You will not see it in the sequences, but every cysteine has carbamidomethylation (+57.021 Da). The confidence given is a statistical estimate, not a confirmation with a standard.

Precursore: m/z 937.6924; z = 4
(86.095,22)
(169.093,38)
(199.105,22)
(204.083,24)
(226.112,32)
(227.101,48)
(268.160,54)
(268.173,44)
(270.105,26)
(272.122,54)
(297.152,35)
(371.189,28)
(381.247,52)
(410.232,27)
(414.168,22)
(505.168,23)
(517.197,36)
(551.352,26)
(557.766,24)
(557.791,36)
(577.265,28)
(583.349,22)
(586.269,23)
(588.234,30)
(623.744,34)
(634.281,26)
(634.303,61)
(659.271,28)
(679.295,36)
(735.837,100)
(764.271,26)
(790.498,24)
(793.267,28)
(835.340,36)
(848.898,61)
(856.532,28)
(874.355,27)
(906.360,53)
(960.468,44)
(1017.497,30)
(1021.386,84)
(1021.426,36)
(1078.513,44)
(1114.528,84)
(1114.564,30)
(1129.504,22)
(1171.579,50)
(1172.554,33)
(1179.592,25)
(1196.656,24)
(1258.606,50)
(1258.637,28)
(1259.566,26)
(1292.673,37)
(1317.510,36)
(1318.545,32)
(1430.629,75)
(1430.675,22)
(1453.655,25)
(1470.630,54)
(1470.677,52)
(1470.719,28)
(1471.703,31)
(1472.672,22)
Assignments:
86.095 → imm L/I
517.197 → b5
557.766 → y10^2
577.265 → y4
586.269 → y11^2
634.303 → y5
735.837 → y14^2
764.271 → b7
848.898 → y16^2
906.360 → b9
960.468 → y8
1017.497 → y20-NH3^2
1021.386 → b10
1114.528 → y10
1171.579 → y11
1258.606 → y12
1317.510 → b14
1430.629 → b15
1453.655 → y14-NH3
1470.677 → y14
Putative peptide: LDCGASCAADPGAALPAVLLGAPEPDSGPGPTQGSWER
Confidence in the match: very likely
Calculated mass: 3746.7305 Da
Mass error: +2.7 ppm
Intensity explained: 41%
Bond coverage: 14 of 37
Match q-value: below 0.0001
Protein's organism: Homo sapiens
Order taken from the database: L1-A5, S6-C7, P11-A14, P16-A22, P23-E24, P25-D26, P29-G30, P31-Q33, S35-R38

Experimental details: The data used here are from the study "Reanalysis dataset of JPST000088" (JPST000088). This one is from Homo sapiens. Enzyme: trypsin. MS used: TripleTOF 5600.